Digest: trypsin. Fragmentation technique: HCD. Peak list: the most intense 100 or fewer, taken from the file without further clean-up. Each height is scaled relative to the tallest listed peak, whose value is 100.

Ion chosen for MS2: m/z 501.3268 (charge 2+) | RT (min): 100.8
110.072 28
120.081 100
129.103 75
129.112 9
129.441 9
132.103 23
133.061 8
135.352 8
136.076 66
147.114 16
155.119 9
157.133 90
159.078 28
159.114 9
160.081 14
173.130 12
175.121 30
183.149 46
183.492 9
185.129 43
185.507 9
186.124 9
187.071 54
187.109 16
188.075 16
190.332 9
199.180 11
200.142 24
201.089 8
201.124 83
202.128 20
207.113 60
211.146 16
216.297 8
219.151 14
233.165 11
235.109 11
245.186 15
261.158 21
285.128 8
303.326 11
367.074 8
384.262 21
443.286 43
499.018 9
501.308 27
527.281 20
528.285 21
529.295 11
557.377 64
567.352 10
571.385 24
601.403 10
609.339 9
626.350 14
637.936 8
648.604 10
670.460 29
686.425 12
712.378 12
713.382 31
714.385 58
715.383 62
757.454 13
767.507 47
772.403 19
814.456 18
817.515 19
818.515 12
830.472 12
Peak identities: 120.081: Imm-F | 132.103: y1 | 157.133: a2 | 185.129: b2 | 245.186: y2 | 443.286: y4 | 571.385: y5 | 670.460: y6 | 757.454: b7 | 817.515: y7 | 818.515: y7 13C
Call: ALFVKPTLL, probability 0.99
Monoisotopic mass: 1000.6321 Da | Error: +6.9 ppm | Explained intensity: 24% | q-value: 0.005 | Species: Candida albicans | Measured neutral mass: 1000.639 Da | Cleavage: one end was not made by the enzyme | Stretches of unproven order: A1-L2, P6-T7